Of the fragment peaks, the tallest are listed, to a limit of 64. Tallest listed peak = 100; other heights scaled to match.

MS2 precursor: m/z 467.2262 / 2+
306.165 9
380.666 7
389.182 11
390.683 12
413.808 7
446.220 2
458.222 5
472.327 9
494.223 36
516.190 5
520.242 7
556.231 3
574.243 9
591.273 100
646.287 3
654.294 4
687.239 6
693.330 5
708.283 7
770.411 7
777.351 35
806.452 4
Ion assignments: {"y5": 591.273, "y4": 494.223, "y6": 777.351, "y6 2+": 389.182, "y5-NH3": 574.243, "y2": 306.165, "y6-NH3 2+": 380.666, "p-H2O 2+": 458.222}
Assignment: GVWPGMMR
Certainty: 0.99
PTMs: none; Formula: C41H64N12O9S2; Mass error: +1.9 ppm; Intensity explained: 73%; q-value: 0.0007; Source protein: Acetyl-coenzyme A synthetase (CHLRE_07g353450v5, A8JFR9); Location: 488-495

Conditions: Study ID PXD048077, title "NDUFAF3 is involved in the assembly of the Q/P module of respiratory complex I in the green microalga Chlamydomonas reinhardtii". Material from Chlamydomonas reinhardtii was analysed. Sample conditions: material: purified mitochondria; extract: immunoprecipitation eluate. Peptides were produced with trypsin as the protease. The data come from Q Exactive.